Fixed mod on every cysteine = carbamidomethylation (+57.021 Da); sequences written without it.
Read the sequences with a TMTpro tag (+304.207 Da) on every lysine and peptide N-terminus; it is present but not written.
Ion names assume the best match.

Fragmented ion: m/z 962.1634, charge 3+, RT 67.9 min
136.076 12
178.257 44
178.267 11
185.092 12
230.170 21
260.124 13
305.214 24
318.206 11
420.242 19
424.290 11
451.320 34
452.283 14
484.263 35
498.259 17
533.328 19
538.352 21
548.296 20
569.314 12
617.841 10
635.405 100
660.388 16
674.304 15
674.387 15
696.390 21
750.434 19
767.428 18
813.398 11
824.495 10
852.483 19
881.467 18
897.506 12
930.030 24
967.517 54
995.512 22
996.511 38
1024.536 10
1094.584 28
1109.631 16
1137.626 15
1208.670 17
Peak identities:
451.320,y1
538.352,y2
635.405,y3
318.206,y3++
750.434,y4
897.506,y5
852.483,b4
967.517,b5
484.263,b5++
1024.536,b6
1137.626,b7
569.314,b7++
617.841,b8++
674.387,b9++
824.495,a4
1109.631,a7
185.092,int(PS)
136.076,immonium Y
305.214,whole tag
Likeliest peptide: YREVN(+0.98)GLPIM(+15.99)ESNYFDPSK - secure
PTMs: deamidation on N5 and oxidation on M10; Formula: C117[13C]14H200N26[15N]4O40S; Calculated monoisotopic mass: 2883.4610 Da; Intensity explained: 51%; Protein: NADH dehydrogenase [ubiquinone] 1 beta subcomplex subunit 11, mitochondrial (Ndufb11, O09111); Organism: Mus musculus; Measured neutral mass: 2883.468 Da; Order not shown by the fragments: Y1-V4, M10-Y14

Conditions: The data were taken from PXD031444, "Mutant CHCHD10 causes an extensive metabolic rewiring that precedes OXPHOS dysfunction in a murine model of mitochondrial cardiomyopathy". In terms of species, the sample is from Mus musculus. Experimental condition: material: heart. Protease used: trypsin. Acquired on Orbitrap Fusion Lumos with HCD.